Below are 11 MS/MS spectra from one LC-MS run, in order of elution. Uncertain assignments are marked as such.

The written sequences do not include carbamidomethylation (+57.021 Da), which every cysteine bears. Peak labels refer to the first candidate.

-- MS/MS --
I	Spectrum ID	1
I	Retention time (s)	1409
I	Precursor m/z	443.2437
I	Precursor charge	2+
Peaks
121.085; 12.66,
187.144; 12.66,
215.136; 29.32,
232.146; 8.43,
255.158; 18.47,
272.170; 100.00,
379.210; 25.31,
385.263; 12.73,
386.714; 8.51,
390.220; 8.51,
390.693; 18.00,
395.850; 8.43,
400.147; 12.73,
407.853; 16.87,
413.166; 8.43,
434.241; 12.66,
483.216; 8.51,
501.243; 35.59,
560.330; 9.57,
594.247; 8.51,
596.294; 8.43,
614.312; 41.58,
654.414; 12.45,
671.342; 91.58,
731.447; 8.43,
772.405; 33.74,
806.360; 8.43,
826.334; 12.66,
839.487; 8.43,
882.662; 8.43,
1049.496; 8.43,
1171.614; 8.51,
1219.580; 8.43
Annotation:
272.170,y2
501.243,y4
671.342,y6
772.405,y7
215.136,b2
614.312,b6
596.294,b6-H2O
187.144,a2
434.241,prec-H2O++
Call: ITGINDPR, 98%
Error: +1.4 ppm; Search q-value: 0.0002; From protein: Glutamate receptor ionotropic, NMDA 1 (Grin1, P35438); Species: Mus musculus; Order not fixed by the main ion series: G3-I4, N5-D6, P7-R8

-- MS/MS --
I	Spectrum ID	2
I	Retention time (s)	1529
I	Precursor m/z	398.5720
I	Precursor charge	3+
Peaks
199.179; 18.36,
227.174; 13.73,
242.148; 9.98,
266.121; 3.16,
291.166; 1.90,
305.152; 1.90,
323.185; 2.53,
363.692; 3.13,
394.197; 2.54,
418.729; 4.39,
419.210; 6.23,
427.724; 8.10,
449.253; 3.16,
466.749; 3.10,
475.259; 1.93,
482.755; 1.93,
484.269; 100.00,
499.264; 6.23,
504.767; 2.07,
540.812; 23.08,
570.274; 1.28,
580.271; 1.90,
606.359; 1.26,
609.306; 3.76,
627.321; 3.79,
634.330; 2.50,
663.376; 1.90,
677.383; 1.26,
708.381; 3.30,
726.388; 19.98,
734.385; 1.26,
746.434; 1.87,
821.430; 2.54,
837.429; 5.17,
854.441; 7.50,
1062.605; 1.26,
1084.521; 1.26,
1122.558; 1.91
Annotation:
323.185,y8+++
540.812,y9++
227.174,b2
484.269,b4
475.259,y8-H2O++
1062.605,y9-H2O
199.179,a2
242.148,internal LQ
Call: LLQEHNKALK, 30% / ILAVIQGSHQK, 5%
The evidence is split between these peptides.

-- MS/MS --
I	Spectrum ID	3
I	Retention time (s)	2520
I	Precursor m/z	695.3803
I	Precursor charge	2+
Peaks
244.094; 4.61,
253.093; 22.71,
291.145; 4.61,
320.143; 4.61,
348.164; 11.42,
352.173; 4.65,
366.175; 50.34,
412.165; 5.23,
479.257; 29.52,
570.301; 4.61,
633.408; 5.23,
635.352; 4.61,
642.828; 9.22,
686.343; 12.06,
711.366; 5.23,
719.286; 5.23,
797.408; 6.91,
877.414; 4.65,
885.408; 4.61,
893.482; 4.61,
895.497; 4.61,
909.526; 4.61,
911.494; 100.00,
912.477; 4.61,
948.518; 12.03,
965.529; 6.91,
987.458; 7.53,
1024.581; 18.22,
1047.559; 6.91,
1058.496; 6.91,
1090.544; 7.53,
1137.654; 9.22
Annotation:
911.494,y8
1024.581,y9
1137.654,y10
253.093,b2
366.175,b3
479.257,b4
797.408,y7-NH3
893.482,y8-H2O
348.164,b3-H2O
Call: DHLLPVTPDNIR, 90%
Error: +3.5 ppm; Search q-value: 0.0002; From protein: Inter-alpha-trypsin inhibitor heavy chain H5 (Itih5, Q8BJD1); Species: Mus musculus; Order not fixed by the main ion series: D1-H2, P5-R12

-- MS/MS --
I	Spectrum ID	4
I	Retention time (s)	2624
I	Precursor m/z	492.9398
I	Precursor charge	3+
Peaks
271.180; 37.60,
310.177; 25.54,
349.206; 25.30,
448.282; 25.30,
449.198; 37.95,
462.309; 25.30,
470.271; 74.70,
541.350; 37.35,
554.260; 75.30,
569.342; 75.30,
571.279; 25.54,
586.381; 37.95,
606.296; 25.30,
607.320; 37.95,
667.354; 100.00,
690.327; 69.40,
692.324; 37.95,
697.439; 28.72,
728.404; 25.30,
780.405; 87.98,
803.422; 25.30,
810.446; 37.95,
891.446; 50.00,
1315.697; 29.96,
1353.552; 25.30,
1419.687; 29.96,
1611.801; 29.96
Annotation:
310.177,y2
780.405,y6
470.271,b4
569.342,b5
349.206,b6++
891.446,y7-NH3
541.350,a5
Call: LREAVQLLEDYK, 90%
Error: -0.6 ppm; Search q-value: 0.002; From protein: Sideroflexin-5 (Sfxn5, Q925N0); Species: Mus musculus; Order not fixed by the main ion series: L1-A4, L7-D10, Y11-K12

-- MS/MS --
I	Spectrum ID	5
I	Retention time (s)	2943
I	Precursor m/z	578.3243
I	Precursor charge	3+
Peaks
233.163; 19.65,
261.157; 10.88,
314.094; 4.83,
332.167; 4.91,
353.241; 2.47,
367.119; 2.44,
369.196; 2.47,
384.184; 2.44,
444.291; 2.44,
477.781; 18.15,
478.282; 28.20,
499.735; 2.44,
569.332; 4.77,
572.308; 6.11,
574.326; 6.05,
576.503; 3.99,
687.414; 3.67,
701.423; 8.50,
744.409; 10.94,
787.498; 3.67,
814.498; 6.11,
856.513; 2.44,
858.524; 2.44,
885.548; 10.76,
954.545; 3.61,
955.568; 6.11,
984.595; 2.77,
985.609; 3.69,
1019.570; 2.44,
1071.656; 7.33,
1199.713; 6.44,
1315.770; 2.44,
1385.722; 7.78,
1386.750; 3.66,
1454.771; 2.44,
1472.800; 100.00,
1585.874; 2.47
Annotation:
701.423,y6
814.498,y7
885.548,y8
984.595,y9
1071.656,y10
1199.713,y11
1472.800,y14
1585.874,y15
261.157,b2
1454.771,y14-H2O
233.163,a2
572.308,prec-H2O+++
Call: FISADQSVALGELVKR, 90%
Error: -0.5 ppm; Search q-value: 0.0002; From protein: Heat shock 70 kDa protein 12A (Hspa12a, Q8K0U4); Species: Mus musculus; Order not fixed by the main ion series: S3-D5, G11-R16

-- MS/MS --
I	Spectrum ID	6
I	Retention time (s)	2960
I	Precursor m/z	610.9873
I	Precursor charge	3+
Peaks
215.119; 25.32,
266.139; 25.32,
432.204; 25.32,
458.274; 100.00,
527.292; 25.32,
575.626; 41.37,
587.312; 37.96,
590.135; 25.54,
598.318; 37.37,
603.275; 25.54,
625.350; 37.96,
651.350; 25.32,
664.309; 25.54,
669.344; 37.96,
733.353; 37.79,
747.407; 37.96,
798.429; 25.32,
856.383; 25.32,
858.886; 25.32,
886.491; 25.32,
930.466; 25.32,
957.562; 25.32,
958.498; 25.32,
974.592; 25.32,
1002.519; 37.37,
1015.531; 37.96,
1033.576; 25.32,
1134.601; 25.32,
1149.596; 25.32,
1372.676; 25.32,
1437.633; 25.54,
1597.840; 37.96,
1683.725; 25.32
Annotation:
458.274,y4
587.312,y5
958.498,y9
1015.531,y10
527.292,b5
598.318,b6
669.344,b7
930.466,b10
651.350,b7-H2O
798.429,b8-H2O
Call: QLGEVAAFGGSNIEPSVR, 90%
Error: +7.0 ppm; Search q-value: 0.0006; From protein: Utrophin (Utrn, E9Q6R7); Species: Mus musculus; Order not fixed by the main ion series: Q1-V5, S11-I13, P15-R18

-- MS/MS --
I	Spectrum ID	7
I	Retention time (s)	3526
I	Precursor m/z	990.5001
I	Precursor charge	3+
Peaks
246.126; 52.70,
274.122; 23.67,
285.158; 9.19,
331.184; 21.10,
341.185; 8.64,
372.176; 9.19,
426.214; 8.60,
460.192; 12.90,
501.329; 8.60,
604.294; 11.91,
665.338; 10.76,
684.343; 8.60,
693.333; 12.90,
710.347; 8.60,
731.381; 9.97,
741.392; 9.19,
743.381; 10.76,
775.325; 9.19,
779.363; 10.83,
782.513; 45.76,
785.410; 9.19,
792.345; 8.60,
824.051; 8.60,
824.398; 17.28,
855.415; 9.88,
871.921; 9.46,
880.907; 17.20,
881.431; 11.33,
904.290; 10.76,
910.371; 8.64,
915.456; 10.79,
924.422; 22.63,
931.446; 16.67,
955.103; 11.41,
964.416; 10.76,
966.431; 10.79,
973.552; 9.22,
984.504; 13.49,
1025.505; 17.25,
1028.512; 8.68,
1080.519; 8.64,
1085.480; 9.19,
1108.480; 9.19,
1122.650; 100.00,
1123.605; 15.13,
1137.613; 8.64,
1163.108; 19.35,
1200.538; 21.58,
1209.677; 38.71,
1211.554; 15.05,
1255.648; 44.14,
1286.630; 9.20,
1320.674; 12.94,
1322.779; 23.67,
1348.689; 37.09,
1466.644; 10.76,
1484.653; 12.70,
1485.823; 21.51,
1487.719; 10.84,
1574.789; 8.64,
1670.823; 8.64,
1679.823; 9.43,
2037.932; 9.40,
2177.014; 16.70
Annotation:
782.513,y8
1122.650,y11
1209.677,y12
1322.779,y13
1485.823,y14
1163.108,y22++
1255.648,y24++
1348.689,y26++
274.122,b2
460.192,b4
792.345,b7
1484.653,b14
880.907,b16++
924.422,b17++
1466.644,b14-H2O
1085.480,b20-H2O++
246.126,a2
984.504,prec-H2O+++
285.158,internal QGV
Call: CIGEGQFGDVHQGVYLSPENPALAVAIK, 90%
Error: +1.1 ppm; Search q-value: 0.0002; From protein: Focal adhesion kinase 1 (Ptk2, P34152); Species: Mus musculus; Order not fixed by the main ion series: C1-I2, G3-E4, G5-Q6, G8-V14, P18-N20, P21-K28

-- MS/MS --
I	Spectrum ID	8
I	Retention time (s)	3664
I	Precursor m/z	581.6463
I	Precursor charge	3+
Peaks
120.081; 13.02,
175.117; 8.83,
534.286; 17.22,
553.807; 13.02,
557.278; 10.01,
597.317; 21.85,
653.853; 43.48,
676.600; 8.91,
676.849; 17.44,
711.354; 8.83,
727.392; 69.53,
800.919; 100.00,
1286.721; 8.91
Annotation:
175.117,y1
553.807,y8++
597.317,y9++
653.853,y10++
727.392,y11++
800.919,y12++
534.286,y12+++
120.081,imm F
Call: AAFFLSYEELLQRR, 90%
Error: +1.1 ppm; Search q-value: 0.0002; Order not fixed by the main ion series: Y7-R13

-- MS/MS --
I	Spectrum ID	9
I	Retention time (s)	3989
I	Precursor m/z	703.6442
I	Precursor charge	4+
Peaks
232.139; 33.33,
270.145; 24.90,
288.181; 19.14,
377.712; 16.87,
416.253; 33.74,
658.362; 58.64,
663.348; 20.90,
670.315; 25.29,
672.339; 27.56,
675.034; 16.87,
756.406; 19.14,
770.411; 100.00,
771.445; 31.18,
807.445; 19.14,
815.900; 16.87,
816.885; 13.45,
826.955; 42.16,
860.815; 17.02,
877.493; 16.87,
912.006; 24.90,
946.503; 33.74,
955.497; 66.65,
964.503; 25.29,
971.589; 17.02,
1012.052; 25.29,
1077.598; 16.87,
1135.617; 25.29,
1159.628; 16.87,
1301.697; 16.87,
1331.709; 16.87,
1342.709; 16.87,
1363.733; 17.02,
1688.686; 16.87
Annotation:
232.139,y2
658.362,y6
771.445,y7
1159.628,y11
770.411,b14++
826.955,b15++
877.493,b16++
964.503,b18++
1077.598,b20++
860.815,b24+++
377.712,y7-NH3++
663.348,b12-H2O++
912.006,b17-H2O++
955.497,b18-H2O++
1012.052,b19-H2O++
Call: AHINIQDSIHLTPVLTSSILNQIAGR, 90%
Error: +2.6 ppm; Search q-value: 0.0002; From protein: Serine racemase (Srr, Q9QZX7); Species: Mus musculus; Order not fixed by the main ion series: A1-V14, N21-A24, G25-R26

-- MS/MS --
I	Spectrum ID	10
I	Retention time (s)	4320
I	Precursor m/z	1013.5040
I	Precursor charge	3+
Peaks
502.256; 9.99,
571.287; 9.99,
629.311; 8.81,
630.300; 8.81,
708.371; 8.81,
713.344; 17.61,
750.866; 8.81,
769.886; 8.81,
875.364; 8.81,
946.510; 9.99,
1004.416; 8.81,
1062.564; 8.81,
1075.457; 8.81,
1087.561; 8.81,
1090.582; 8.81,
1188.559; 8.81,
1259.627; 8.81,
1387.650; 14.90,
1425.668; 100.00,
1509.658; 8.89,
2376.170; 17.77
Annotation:
1425.668,y11
713.344,y11++
769.886,y12++
1075.457,b10
1188.559,b11
630.300,b12++
1387.650,b13
750.866,b14++
Call: NSDGKIEMAELAQILPTEENFLLCFR, 60%

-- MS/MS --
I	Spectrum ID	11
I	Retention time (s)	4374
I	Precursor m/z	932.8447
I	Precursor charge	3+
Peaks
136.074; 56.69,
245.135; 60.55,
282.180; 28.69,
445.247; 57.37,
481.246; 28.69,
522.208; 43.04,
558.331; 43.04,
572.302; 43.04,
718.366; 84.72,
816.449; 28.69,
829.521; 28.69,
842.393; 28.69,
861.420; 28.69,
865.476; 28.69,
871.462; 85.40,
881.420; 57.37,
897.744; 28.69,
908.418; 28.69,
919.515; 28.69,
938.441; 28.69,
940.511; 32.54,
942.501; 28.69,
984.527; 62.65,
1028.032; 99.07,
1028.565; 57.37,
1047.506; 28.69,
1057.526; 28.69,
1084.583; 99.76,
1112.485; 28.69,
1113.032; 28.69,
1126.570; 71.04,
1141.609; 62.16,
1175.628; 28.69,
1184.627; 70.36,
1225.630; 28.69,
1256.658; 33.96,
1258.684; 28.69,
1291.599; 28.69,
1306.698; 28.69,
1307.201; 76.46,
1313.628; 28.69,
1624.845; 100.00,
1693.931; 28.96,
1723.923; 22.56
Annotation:
1126.570,y10
1225.630,y11
1624.845,y15
1723.923,y16
984.527,y18++
1028.032,y19++
1084.583,y20++
1184.627,y22++
1306.698,y24++
871.462,y24+++
282.180,b3
1175.628,y22-H2O++
942.501,b9-H2O
445.247,internal LISM
136.074,imm Y
1307.201,y24++ 13C
Call: ALPFSLISMLVTQGLVHQGYLAANPR, 90%
Error: -1.2 ppm; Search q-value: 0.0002; From protein: OCIA domain-containing protein 2 (Ociad2, Q9D8W7); Species: Mus musculus; Order not fixed by the main ion series: A1-L2, S5-L6, M9-L10, T12-L15, H17-R26

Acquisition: The biological source of the sample is Mus musculus. Sample details: time: adult. Protease for the digest: trypsin. Acquisition was done on TripleTOF 5600.